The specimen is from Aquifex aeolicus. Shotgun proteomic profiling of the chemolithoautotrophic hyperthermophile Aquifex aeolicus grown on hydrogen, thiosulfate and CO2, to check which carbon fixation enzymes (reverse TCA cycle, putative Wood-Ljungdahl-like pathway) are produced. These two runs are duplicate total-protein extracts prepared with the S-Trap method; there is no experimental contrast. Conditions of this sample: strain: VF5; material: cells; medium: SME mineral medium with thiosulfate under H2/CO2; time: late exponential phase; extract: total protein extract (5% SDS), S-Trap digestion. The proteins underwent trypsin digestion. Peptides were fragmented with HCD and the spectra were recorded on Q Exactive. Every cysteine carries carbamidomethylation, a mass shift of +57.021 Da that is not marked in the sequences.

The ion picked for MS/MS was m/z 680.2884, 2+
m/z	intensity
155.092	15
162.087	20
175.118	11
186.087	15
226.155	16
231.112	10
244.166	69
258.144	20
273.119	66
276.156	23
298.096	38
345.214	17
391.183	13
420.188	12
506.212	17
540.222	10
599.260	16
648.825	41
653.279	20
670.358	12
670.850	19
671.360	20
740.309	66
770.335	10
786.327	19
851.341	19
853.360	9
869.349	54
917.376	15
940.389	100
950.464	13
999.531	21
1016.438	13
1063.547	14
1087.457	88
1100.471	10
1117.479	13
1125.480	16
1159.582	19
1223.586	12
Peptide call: SGQFAESFDDEK
Confidence: 99%
PTMs: none; Molecular formula: C58H82N14O24; Calculated mass: 1358.5626 Da; Error: -0.3 ppm; Matched intensity: 52%; Bond coverage: 8 of 11; Protein match: Hydrogenase small subunit (mbhS2, O67095); Taxon: Aquifex aeolicus; Observed mass: 1358.562 Da; Termini: one end was not made by the enzyme; Order not shown by the fragments: S1-Q3, E11-K12
Assigned peaks: 276.156 (y2), 391.183 (y3), 506.212 (y4), 653.279 (y5), 740.309 (y6), 869.349 (y7), 940.389 (y8), 1087.457 (y9), 273.119 (b3), 420.188 (b4), 258.144 (y2-H2O), 851.341 (y7-H2O), 599.260 (y10-H2O++), 186.087 (int. GQ)